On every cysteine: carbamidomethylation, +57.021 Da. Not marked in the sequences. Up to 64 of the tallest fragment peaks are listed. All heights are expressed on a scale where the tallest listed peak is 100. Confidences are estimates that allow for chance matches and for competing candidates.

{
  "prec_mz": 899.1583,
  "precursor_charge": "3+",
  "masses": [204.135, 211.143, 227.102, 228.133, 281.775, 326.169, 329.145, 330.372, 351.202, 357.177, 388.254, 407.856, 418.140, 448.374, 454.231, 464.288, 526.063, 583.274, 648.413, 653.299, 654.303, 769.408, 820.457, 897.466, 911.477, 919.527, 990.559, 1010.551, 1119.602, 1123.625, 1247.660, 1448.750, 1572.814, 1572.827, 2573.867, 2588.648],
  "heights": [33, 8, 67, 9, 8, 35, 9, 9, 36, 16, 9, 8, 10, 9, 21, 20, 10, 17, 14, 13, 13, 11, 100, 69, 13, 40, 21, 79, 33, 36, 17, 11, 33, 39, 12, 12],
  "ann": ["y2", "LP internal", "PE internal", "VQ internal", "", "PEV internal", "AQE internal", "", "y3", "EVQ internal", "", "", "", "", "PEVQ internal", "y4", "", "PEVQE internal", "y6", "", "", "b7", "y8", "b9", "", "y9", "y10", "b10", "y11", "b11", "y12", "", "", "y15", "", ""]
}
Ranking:
- VIAQEEVGALLPEVQEAVGDLALFGK - almost certain, 99%
PTMs: none; Calculated monoisotopic mass: 2694.4480 Da; Share of listed intensity explained: 81%; Bond coverage: 13 of 25; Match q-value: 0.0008; Protein's organism: Nematostella vectensis; Observed mass: 2694.453 Da; Order not fixed by the main ion series: V1-V7, G8-A9, P12-V14, G19-D20, L21-A22, G25-K26

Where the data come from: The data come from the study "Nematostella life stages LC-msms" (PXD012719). The origin of the sample is Nematostella vectensis. The protein sample was treated with trypsin for digestion. Measured on Q Exactive. Where isotope peaks gave a fragment's charge, it was converted to its singly charged m/z.